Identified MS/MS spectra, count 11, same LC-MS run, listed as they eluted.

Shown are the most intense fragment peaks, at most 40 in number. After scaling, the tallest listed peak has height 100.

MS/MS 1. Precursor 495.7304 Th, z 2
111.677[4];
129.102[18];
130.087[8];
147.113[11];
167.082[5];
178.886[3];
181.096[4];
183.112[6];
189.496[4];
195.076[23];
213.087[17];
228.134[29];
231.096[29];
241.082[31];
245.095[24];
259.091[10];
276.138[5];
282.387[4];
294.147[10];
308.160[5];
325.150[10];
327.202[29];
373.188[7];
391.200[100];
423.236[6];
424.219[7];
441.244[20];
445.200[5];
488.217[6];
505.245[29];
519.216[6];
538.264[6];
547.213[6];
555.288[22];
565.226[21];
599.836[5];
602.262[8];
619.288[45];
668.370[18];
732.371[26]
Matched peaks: 147.11 is y1; 294.15 is y2; 391.20 is y3; 505.25 is y4; 619.29 is y5; 732.37 is y6; 259.09 is b2; 129.10 is y1-H2O; 130.09 is y1-NH3; 276.14 is y2-H2O; 327.20 is y3-CH4SO; 373.19 is y3-H2O; 441.24 is y4-CH4SO; 488.22 is y4-NH3; 555.29 is y5-CH4SO; 602.26 is y5-NH3; 668.37 is y6-CH4SO; 241.08 is b2-H2O; 231.10 is a2; 228.13 is int LN; 245.10 is int PM(+15.99)
Suggested sequence: EELNNPM(+15.99)K, probability 99%
Mass error: -2.6 ppm; Share of listed intensity explained: 77%; Taxon: Homo sapiens

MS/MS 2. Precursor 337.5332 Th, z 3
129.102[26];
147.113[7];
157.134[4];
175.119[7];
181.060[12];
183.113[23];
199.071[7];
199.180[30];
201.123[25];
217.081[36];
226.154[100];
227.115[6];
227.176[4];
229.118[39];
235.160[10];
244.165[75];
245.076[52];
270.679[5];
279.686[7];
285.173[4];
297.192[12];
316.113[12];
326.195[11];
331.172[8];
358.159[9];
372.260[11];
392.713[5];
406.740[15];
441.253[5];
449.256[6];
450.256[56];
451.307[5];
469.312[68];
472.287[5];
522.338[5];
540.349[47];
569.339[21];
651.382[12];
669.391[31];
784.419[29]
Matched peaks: 147.11 is y1; 244.17 is y2; 372.26 is y3; 469.31 is y4; 235.16 is y4^2; 540.35 is y5; 270.68 is y5^2; 669.39 is y6; 784.42 is y7; 392.71 is y7^2; 449.26 is y8^2; 227.18 is b2; 129.10 is y1-H2O; 226.15 is y2-H2O; 651.38 is y6-H2O; 326.20 is y6-H2O^2; 199.18 is a2; 201.12 is int LD-CO; 217.08 is int DE-CO; 229.12 is int LD; 245.08 is int DE; 297.19 is int APK; 316.11 is int DEA; 358.16 is int LDE
Suggested sequence: ILDEAPKPK, probability 99%
Mass error: -3.0 ppm; Share of listed intensity explained: 78%; Taxon: Homo sapiens

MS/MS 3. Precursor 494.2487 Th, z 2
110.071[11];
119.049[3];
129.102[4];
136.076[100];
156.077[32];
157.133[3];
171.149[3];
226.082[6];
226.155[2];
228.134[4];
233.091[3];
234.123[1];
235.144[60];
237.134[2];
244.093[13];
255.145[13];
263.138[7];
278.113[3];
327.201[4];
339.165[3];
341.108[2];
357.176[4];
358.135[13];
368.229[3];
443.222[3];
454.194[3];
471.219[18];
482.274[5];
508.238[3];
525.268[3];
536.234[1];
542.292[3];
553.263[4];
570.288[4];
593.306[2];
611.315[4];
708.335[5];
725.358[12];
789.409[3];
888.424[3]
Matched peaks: 156.08 is y1; 255.15 is y2; 368.23 is y3; 482.27 is y4; 611.32 is y5; 725.36 is y6; 888.42 is y7; 263.14 is b2; 237.13 is y2-H2O; 593.31 is y5-H2O; 708.34 is y6-NH3; 235.14 is a2; 226.08 is int NE-H2O; 228.13 is int NL; 244.09 is int NE; 278.11 is int YN; 327.20 is int NLV; 339.17 is int ENL-H2O; 357.18 is int ENL; 358.14 is int NEN; 471.22 is int NENL; 110.07 is immonium H; 136.08 is immonium Y
Suggested sequence: VYNENLVH, probability 99%
Mass error: +0.7 ppm; Share of listed intensity explained: 87%; Taxon: Homo sapiens

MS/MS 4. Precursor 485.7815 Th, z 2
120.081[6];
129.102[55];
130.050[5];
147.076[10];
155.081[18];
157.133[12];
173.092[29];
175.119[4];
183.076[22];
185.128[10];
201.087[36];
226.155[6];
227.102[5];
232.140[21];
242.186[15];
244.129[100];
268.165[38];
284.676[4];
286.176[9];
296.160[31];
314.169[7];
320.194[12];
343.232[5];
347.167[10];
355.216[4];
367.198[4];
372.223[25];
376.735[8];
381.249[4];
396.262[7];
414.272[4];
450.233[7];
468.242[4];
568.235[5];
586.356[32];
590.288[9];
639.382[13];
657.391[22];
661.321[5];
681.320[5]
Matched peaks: 147.08 is y1; 244.13 is y2; 372.22 is y3; 586.36 is y5; 657.39 is y6; 201.09 is b2; 314.17 is b3; 130.05 is y1-NH3; 227.10 is y2-NH3; 284.68 is y5-H2O^2; 639.38 is y6-H2O; 320.19 is y6-H2O^2; 376.74 is y7-H2O^2; 183.08 is b2-H2O; 296.16 is b3-H2O; 367.20 is b4-H2O; 468.24 is b5-H2O; 355.22 is b7-H2O^2; 173.09 is a2; 286.18 is a3; 157.13 is int AL-CO; 185.13 is int AL; 226.16 is int KP; 242.19 is int LK; 343.23 is int TLK; 414.27 is int ATLK
Suggested sequence: EALATLKPQ, probability 99%
Mass error: -1.1 ppm; Share of listed intensity explained: 69%; Taxon: Homo sapiens

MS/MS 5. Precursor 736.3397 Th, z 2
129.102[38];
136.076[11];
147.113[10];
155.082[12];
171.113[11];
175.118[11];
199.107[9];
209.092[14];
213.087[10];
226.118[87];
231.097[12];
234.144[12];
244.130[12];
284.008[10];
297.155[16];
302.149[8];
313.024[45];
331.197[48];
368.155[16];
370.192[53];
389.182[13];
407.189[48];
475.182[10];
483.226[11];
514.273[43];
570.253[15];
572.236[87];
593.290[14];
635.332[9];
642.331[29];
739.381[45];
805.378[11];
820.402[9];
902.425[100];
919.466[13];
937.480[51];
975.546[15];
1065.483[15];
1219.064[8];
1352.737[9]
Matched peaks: 147.11 is y1; 234.14 is y2; 331.20 is y3; 593.29 is y5; 805.38 is y7; 902.43 is y8; 1065.48 is y9; 244.13 is b2; 407.19 is b3; 570.25 is b4; 129.10 is y1-H2O; 226.12 is b2-H2O; 389.18 is b3-H2O; 475.18 is int PDFD; 572.24 is int PPDFD; 136.08 is immonium Y
Suggested sequence: N(+0.98)KYYPPDFDPSK, probability 99%
Mass error: -1.3 ppm; Share of listed intensity explained: 53%; Taxon: Homo sapiens

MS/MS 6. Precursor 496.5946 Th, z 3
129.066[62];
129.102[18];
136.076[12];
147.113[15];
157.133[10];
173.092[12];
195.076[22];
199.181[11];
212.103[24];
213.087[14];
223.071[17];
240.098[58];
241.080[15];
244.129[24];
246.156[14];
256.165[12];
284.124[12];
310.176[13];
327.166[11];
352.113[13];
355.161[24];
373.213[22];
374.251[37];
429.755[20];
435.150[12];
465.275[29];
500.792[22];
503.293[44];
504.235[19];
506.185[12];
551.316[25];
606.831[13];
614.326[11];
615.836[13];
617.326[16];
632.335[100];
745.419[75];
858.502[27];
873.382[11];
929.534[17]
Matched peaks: 147.11 is y1; 374.25 is y3; 503.29 is y4; 632.34 is y5; 745.42 is y6; 373.21 is y6^2; 858.50 is y7; 429.76 is y7^2; 929.53 is y8; 465.28 is y8^2; 500.79 is y9^2; 551.32 is y10^2; 615.84 is y11^2; 129.10 is y1-H2O; 614.33 is y5-H2O; 606.83 is y11-H2O^2; 240.10 is b2-H2O; 241.08 is b2-NH3; 173.09 is int TA; 244.13 is int TAA; 256.17 is int AAL
Suggested sequence: EQETAALLEEARK, probability 99%
Mass error: -0.5 ppm; Share of listed intensity explained: 65%; Taxon: Homo sapiens

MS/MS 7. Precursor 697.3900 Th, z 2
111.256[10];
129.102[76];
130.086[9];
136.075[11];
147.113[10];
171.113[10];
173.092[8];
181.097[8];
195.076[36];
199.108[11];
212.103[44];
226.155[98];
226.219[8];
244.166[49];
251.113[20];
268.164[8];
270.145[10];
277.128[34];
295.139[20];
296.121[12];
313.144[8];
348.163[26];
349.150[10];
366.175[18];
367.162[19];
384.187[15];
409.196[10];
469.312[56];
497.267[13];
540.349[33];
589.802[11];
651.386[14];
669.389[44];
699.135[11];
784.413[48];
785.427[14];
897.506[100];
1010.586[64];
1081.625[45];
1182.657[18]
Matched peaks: 147.11 is y1; 244.17 is y2; 469.31 is y4; 540.35 is y5; 669.39 is y6; 784.41 is y7; 897.51 is y8; 1010.59 is y9; 1081.63 is y10; 1182.66 is y11; 212.10 is b2; 384.19 is b4; 497.27 is b5; 129.10 is y1-H2O; 130.09 is y1-NH3; 226.16 is y2-H2O; 651.39 is y6-H2O; 195.08 is b2-NH3; 295.14 is b3-H2O; 296.12 is b3-NH3; 366.18 is b4-H2O; 367.16 is b4-NH3; 171.11 is int PT-CO; 173.09 is int TA; 181.10 is int PT-H2O; 199.11 is int PT; 270.15 is int PTA
Suggested sequence: NPTAILDEAPKPK, probability 99%
Mass error: +3.0 ppm; Share of listed intensity explained: 83%; Taxon: Homo sapiens

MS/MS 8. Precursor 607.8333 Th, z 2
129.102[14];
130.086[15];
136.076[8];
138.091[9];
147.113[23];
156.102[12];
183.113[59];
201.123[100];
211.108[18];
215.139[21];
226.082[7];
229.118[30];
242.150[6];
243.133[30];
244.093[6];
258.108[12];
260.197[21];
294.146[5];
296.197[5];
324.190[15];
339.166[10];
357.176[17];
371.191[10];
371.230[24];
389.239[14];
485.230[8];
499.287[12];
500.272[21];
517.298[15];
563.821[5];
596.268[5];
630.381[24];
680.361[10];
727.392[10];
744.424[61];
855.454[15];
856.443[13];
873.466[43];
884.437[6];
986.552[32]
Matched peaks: 147.11 is y1; 260.20 is y2; 389.24 is y3; 517.30 is y4; 630.38 is y5; 744.42 is y6; 873.47 is y7; 986.55 is y8; 229.12 is b2; 129.10 is y1-H2O; 130.09 is y1-NH3; 371.23 is y3-H2O; 499.29 is y4-H2O; 500.27 is y4-NH3; 727.39 is y6-NH3; 855.45 is y7-H2O; 856.44 is y7-NH3; 211.11 is b2-H2O; 324.19 is b3-H2O; 680.36 is b6-H2O; 201.12 is a2; 215.14 is int LE-CO; 226.08 is int EN-H2O; 242.15 is int LQ; 243.13 is int LE; 244.09 is int EN; 258.11 is int QE; 339.17 is int LEN-H2O; 357.18 is int LEN; 371.19 is int LQE
Suggested sequence: EVLENLQELK, probability 99%
Mass error: -2.8 ppm; Share of listed intensity explained: 84%; Taxon: Homo sapiens

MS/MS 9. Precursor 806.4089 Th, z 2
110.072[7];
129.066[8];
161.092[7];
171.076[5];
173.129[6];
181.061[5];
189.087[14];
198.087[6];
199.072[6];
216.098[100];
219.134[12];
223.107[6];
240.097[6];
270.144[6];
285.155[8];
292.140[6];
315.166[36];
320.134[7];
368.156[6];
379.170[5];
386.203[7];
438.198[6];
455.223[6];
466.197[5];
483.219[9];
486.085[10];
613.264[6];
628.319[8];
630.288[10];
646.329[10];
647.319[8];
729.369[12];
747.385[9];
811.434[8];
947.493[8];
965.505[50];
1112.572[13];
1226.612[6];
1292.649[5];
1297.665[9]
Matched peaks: 219.13 is y2; 811.43 is y8; 965.51 is y10; 1112.57 is y11; 1226.61 is y12; 1297.67 is y13; 216.10 is b2; 315.17 is b3; 386.20 is b4; 647.32 is b6; 1292.65 is b13; 947.49 is y10-H2O; 198.09 is b2-H2O; 199.07 is b2-NH3; 483.22 is b5-NH3; 630.29 is b6-NH3; 161.09 is int TS-CO; 171.08 is int TS-H2O; 189.09 is int TS; 285.16 is int NVA; 292.14 is int PGH; 379.17 is int PGHS; 110.07 is immonium H
Suggested sequence: TNVANFPGHSGPITSI, probability 99%
Mass error: -1.3 ppm; Share of listed intensity explained: 74%; Taxon: Homo sapiens

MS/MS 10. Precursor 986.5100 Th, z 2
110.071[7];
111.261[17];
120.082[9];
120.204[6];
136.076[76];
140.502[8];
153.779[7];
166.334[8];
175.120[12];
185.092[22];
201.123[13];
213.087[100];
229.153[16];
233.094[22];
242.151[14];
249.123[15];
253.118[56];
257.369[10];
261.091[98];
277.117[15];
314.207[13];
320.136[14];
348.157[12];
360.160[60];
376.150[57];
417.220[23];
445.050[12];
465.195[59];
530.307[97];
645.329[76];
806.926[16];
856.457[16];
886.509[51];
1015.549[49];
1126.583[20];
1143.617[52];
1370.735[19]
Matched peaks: 175.12 is y1; 417.22 is y3; 530.31 is y4; 645.33 is y5; 886.51 is y7; 1015.55 is y8; 1143.62 is y9; 1370.74 is y11; 806.93 is y13^2; 856.46 is y14^2; 261.09 is b2; 360.16 is b3; 1126.58 is y9-NH3; 233.09 is a2; 242.15 is int LQ
Suggested sequence: MEVLENLQELKDLNQR, probability 99%
Mass error: -2.1 ppm; Share of listed intensity explained: 53%; Taxon: Homo sapiens

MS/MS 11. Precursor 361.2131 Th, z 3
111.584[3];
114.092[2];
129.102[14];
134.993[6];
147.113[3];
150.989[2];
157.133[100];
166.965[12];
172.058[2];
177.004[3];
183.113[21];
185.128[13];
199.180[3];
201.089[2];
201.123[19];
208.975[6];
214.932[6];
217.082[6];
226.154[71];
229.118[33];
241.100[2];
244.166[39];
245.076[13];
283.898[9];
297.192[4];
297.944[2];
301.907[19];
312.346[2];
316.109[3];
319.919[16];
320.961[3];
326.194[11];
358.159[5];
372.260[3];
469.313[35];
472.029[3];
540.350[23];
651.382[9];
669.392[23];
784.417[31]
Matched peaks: 147.11 is y1; 244.17 is y2; 372.26 is y3; 469.31 is y4; 540.35 is y5; 669.39 is y6; 784.42 is y7; 185.13 is b2; 129.10 is y1-H2O; 226.15 is y2-H2O; 651.38 is y6-H2O; 326.19 is y6-H2O^2; 157.13 is a2; 201.09 is int EA; 201.12 is int LD-CO; 217.08 is int DE-CO; 229.12 is int LD; 245.08 is int DE; 297.19 is int APK; 358.16 is int LDE
Suggested sequence: AILDEAPKPK, probability 99%
Mass error: -0.4 ppm; Share of listed intensity explained: 78%; Taxon: Homo sapiens

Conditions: Derived from Homo sapiens. The fragments were produced by HCD.